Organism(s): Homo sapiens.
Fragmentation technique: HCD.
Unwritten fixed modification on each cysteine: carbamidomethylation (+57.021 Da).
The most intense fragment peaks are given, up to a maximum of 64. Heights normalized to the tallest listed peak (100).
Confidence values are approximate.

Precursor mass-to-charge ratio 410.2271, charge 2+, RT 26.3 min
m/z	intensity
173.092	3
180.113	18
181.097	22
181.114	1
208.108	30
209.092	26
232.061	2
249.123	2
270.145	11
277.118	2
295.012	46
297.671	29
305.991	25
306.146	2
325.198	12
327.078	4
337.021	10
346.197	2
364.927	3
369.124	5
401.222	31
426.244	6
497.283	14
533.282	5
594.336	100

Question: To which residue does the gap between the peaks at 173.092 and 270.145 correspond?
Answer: Gap of 97.053 observed, consistent with residue mass 97.053 for proline (P).

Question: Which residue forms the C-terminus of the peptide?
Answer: G (glycine).

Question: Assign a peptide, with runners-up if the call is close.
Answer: QPPARPPG, very strong

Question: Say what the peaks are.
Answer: y2 173.092, b2-H2O 208.108, b2-NH3 209.092, y3 270.145, y6(2+) 297.671, b3-NH3 306.146, int. PAR 325.198, y7(2+) 346.197, precursor-H2O(2+) 401.222, y4 426.244, y5 497.283, b5-NH3 533.282, y6 594.336

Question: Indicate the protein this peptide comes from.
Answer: G-patch domain and KOW motifs-containing protein (GPKOW, Q92917), residues 81 to 88.

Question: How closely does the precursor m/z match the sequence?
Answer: The expected m/z is 410.2272, making the error -0.3 ppm.

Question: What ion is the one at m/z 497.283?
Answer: The signal at m/z 497.283 is annotated y5: the last 5 residues (ARPPG), charge 1+.

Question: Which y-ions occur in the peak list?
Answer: y2, y3, y4, y5, y6 and y7.